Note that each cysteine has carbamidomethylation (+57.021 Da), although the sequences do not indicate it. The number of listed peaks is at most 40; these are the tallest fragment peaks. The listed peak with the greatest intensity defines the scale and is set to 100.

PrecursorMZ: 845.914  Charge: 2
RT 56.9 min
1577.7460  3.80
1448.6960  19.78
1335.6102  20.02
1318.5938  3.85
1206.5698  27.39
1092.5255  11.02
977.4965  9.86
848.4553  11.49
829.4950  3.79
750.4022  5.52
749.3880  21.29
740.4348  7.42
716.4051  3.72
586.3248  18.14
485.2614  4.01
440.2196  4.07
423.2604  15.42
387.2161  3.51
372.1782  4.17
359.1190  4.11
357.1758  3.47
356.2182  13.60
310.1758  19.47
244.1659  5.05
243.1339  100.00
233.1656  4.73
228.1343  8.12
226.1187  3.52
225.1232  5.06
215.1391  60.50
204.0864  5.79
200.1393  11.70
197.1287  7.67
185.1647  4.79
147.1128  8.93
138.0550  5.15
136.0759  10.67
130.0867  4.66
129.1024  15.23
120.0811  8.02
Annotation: 129.1024: y1-H2O, 130.0867: y1-NH3, 136.0759: Imm-Y, 147.1128: y1, 215.1391: a2, 225.1232: b2-H2O, 243.1339: b2, 310.1758: y2, 356.2182: b3, 357.1758: int. LEN, 359.1190: int. END, 372.1782: int. ELE, 423.2604: y3, 440.2196: int. YYL, 485.2614: b4, 586.3248: y4, 749.3880: y5, 848.4553: y6, 977.4965: y7, 1092.5255: y8, 1206.5698: y9, 1318.5938: y10-NH3, 1335.6102: y10, 1448.6960: y11, 1577.7460: y12
Call: IELENDEVYYLYK
Certainty: 99%
Runners-up: none
Modifications: none
Theoretical neutral mass: 1689.8138 Da
Bonds covered: 12 of 12
Protein match: 10 kDa heat shock protein, mitochondrial (PSYICH_LOCUS2647, A0A9P0CJL6)
Residues: 91-103
Species: Psylliodes chrysocephalus

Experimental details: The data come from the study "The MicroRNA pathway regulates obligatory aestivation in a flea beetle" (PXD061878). The biological material was derived from Psylliodes chrysocephalus. Sample conditions: material: whole body, adult females (pool of 4). The protease used was trypsin. Setup: Q Exactive, HCD.